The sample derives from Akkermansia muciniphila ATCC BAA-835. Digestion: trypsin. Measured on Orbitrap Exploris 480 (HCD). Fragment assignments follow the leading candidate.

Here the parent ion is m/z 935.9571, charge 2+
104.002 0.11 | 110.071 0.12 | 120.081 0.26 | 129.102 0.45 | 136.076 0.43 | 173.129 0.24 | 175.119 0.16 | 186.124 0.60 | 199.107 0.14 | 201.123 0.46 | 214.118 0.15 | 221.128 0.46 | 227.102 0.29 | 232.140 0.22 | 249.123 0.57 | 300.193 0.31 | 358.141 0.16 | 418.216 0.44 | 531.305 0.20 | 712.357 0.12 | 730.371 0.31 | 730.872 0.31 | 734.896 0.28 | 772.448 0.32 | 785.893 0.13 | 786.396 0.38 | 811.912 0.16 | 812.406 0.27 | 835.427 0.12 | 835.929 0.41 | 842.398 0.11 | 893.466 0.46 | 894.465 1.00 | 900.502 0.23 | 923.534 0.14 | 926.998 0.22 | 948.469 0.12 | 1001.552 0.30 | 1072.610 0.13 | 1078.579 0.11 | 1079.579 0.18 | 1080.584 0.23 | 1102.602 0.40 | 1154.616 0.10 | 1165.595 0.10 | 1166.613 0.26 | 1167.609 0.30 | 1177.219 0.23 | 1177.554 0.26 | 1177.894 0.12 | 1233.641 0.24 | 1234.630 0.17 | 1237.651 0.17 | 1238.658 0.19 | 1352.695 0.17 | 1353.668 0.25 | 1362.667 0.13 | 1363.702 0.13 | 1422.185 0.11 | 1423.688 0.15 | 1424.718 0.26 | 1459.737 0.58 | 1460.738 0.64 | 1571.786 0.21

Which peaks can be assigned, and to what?
175.12 (y1+); 232.14 (y2+); 418.22 (y3+); 531.31 (y4+); 772.45 (y7+); 900.50 (y8+); 1001.55 (y9+); 1102.60 (y10+); 1233.64 (y11+); 1362.67 (y12+); 1459.74 (y13+); 730.37 (y13++); 811.91 (y14++); 249.12 (b2+); 221.13 (a2+); 358.14 (int. PEM); 120.08 (imm F); 136.08 (imm Y); 730.87 (y13++ isotope); 812.41 (y14++ isotope); 1460.74 (y13+ isotope)

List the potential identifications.
TFYPEMTTQGAILWGR (prob. 0.90)